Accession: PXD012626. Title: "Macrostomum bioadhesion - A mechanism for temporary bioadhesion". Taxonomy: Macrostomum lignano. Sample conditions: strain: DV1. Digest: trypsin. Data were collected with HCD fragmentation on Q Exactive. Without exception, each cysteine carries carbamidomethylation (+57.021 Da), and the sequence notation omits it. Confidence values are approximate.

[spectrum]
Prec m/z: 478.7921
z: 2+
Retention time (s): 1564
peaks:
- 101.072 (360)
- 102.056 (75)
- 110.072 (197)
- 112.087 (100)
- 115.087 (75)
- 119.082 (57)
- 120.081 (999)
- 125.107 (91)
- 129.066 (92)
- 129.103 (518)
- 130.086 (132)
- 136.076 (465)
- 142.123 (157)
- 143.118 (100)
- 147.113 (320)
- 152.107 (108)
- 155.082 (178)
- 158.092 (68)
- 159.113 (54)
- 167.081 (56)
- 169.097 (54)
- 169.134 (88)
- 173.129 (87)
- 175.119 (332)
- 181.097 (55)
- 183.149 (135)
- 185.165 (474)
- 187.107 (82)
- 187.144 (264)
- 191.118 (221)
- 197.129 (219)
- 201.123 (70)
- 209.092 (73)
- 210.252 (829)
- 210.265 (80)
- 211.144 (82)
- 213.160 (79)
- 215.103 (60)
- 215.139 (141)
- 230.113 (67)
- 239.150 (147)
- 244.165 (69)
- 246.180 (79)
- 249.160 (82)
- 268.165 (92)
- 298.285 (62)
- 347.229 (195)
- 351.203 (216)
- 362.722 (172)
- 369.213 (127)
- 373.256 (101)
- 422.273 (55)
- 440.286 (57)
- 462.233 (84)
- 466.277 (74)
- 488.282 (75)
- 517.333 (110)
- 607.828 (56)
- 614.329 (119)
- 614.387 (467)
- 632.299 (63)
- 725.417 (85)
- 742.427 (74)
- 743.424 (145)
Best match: LTQPGLTVK
Probability correct: 0.99
Modifications: none | Monoisotopic mass: 955.5702 Da | Mass error: -0.6 ppm | Share of listed intensity explained: 31% | Bonds covered: 6 of 8 | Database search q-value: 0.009 | Neutral mass: 955.570 Da
Peaks accounted for: immonium Q = 101.072, y(1)-H2O = 129.103, y(1)-NH3 = 130.086, y(1) = 147.113, a(2) = 187.144, b(2)-H2O = 197.129, b(2) = 215.139, y(2) = 246.180, PGL internal = 268.165, y(3) = 347.229, y(7)-H2O++ = 362.722, PGLT internal = 369.213, y(5) = 517.333, y(6) = 614.387, y(7)-NH3 = 725.417